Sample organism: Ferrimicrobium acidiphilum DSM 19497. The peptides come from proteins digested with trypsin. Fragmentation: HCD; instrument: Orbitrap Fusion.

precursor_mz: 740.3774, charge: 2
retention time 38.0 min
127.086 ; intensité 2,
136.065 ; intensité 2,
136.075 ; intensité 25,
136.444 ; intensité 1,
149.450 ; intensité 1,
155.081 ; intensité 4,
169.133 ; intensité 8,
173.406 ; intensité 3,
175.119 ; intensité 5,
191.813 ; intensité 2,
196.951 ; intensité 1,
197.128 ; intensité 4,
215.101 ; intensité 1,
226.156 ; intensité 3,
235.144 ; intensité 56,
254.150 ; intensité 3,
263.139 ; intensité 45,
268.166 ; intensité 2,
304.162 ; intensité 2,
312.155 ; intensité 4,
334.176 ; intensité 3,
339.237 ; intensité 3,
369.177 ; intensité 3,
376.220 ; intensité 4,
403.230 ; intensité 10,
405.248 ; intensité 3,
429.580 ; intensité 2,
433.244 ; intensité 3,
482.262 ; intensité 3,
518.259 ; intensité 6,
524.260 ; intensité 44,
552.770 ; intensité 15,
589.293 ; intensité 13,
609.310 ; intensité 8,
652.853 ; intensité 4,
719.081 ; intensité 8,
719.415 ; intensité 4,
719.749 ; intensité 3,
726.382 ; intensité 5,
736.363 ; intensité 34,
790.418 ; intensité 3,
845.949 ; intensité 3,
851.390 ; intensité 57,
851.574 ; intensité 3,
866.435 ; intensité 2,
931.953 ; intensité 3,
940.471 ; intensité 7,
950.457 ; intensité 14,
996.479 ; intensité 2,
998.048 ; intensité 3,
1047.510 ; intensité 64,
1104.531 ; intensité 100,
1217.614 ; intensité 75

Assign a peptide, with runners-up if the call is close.
YVLGPVDFADVER, almost certain, 99%

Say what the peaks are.
127.086	GP-CO internal
136.075	imm. Y
155.081	GP internal
169.133	PV-CO internal
175.119	y1+
197.128	PV internal
215.101	VD internal
235.144	a2+
254.150	GPV internal
263.139	b2+
268.166	LGP internal
304.162	y2+
312.155	PVD internal
369.177	GPVD internal
376.220	b3+
403.230	y3+
405.248	a4+
433.244	b4+
518.259	y4+
524.260	y9++
552.770	y10++
589.293	y5+
609.310	y11++
726.382	b7-H2O+
736.363	y6+
851.390	y7+
950.457	y8+
1047.510	y9+
1104.531	y10+
1217.614	y11+

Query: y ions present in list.
y1, y2, y3, y4, y5, y6, y7, y8, y9, y10 and y11.